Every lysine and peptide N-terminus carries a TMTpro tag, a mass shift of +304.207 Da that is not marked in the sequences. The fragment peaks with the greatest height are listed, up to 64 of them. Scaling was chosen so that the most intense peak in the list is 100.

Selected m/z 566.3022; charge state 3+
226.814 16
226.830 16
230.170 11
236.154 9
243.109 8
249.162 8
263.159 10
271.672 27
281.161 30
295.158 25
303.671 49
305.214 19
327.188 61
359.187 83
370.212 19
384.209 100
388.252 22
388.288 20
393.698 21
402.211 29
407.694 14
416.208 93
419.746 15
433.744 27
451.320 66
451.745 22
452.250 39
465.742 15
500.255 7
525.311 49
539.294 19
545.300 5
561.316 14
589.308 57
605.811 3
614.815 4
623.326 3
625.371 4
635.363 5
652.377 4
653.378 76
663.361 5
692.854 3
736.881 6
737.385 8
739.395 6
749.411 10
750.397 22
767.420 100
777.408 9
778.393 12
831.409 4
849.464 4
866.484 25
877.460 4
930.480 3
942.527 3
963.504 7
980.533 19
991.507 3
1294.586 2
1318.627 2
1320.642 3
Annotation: 451.320 (y(1)) | 653.378 (y(3)) | 767.420 (y(4)) | 866.484 (y(5)) | 433.744 (y(5)^2) | 980.533 (y(6)) | 623.326 (y(8)^2) | 452.250 (b(1)) | 589.308 (b(2)) | 295.158 (b(2)^2) | 359.187 (b(3)^2) | 831.409 (b(4)) | 416.208 (b(4)^2) | 930.480 (b(5)) | 465.742 (b(5)^2) | 635.363 (y(3)-H2O) | 749.411 (y(4)-H2O) | 750.397 (y(4)-NH3) | 849.464 (y(5)-NH3) | 963.504 (y(6)-NH3) | 614.815 (y(8)-NH3^2) | 525.311 (b(2)-CH4SO) | 407.694 (b(4)-NH3^2) | 561.316 (a(2)) | 243.109 (internal QN) | 305.214 (tag ion)
Peptide call: M(ox)HQNVNSDK [99%]
Theoretical neutral mass: 1695.8859 Da
Share of listed intensity explained: 57%
Bonds covered: 7 of 8
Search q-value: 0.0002
Protein: Pyruvate, phosphate dikinase (ppdK, Q6MNT6)
Residues: 1-9
Taxon: Bdellovibrio bacteriovorus
Observed mass: 1695.885 Da
Residues whose order the peaks leave open: S7-D8

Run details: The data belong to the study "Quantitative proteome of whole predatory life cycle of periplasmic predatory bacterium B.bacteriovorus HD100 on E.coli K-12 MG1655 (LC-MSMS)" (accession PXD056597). The sample was prepared from Bdellovibrio bacteriovorus HD100. Conditions of this sample: strain: HD100 and K-12 MG1655; material: cell pellet; genotype: wild type; medium: Ca/HEPES buffer. Digested with trypsin. Tandem mass spectra were obtained on Orbitrap Fusion Lumos.